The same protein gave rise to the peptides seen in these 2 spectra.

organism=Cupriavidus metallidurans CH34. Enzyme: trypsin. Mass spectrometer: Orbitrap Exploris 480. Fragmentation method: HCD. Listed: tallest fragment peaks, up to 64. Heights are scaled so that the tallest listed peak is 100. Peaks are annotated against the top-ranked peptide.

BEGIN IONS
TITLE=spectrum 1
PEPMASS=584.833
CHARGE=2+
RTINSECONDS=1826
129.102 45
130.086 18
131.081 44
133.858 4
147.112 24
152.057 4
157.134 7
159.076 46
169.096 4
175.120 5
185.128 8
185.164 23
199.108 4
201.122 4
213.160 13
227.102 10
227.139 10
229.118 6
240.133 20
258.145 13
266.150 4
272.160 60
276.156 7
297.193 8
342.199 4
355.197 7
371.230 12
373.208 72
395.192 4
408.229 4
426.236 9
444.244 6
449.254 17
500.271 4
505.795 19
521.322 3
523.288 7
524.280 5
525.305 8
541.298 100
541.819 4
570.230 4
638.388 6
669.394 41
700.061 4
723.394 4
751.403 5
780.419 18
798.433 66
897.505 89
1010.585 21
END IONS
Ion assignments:
147.112,y1
276.156,y2
373.208,y3
444.244,y4
541.298,y5
669.394,y6
798.433,y7
897.505,y8
449.254,y8(2+)
1010.585,y9
505.795,y9(2+)
159.076,b2
272.160,b3
371.230,b4
500.271,b5
129.102,y1-H2O
130.086,y1-NH3
258.145,y2-H2O
355.197,y3-H2O
426.236,y4-H2O
523.288,y5-H2O
780.419,y7-H2O
131.081,a2
157.134,int. AI-CO
169.096,int. PA
185.128,int. AI
185.164,int. IV-CO
199.108,int. PE-CO
201.122,int. VE-CO
213.160,int. IV
227.102,int. PE
229.118,int. VE
266.150,int. PAP
297.193,int. KPA
342.199,int. IVE
395.192,int. PAPE
What it could be:
  SAIVEKPAPEK: confident

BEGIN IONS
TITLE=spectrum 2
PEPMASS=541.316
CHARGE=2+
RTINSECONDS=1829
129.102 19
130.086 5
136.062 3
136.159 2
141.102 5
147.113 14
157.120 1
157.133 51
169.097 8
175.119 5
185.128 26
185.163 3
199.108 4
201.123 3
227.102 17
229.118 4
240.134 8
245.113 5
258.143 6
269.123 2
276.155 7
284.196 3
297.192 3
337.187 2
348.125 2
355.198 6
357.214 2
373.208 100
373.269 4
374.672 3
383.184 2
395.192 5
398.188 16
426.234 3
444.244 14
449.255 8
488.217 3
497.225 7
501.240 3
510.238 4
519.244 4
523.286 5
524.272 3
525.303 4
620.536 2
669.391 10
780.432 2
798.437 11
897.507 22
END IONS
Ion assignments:
147.113,y1
276.155,y2
373.208,y3
444.244,y4
669.391,y6
798.437,y7
897.507,y8
449.255,y8(2+)
185.128,b2
284.196,b3
129.102,y1-H2O
130.086,y1-NH3
258.143,y2-H2O
355.198,y3-H2O
426.234,y4-H2O
523.286,y5-H2O
524.272,y5-NH3
157.133,a2
141.102,int. PA-CO
169.097,int. PA
199.108,int. PE-CO
201.123,int. VE-CO
227.102,int. PE
229.118,int. VE
297.192,int. KPA
357.214,int. VEK
395.192,int. PAPE
What it could be:
  AIVEKPAPEK: confident

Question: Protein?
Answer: UTP--glucose-1-phosphate uridylyltransferase (galU, Q1LK18).

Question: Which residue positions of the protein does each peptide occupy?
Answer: SAIVEKPAPEK (190-200), AIVEKPAPEK (191-200).

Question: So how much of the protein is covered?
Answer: Covered: 11 of 299 residues = 4%.